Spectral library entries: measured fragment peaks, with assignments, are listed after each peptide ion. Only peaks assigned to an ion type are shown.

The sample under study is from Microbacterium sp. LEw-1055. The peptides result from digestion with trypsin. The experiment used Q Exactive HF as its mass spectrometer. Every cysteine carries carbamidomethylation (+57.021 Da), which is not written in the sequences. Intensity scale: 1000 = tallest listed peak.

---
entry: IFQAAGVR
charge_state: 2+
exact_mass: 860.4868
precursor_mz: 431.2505
peaks:
  601.341: 221  # y6+
  584.320: 87  # y6-NH3+
  473.283: 288  # y5+
  331.209: 76  # y3+
  233.164: 356  # a2+
  175.119: 319  # y1+
  120.081: 1000  # immonium F
  101.071: 131  # immonium Q
  86.097: 981  # immonium L/I
  84.045: 135  # immonium Q-NH3
  72.081: 235  # immonium V
Confidence: confident

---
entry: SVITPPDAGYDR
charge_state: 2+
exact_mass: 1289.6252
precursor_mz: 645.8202
peaks:
  890.394: 588  # y8+
  793.349: 425  # y7+
  696.288: 176  # y6+
  581.265: 519  # y5+
  300.189: 161  # b3+
  215.139: 394  # int(IT)
  187.108: 792  # b2+
  175.119: 253  # y1+
  159.113: 1000  # a2+
Confidence: confident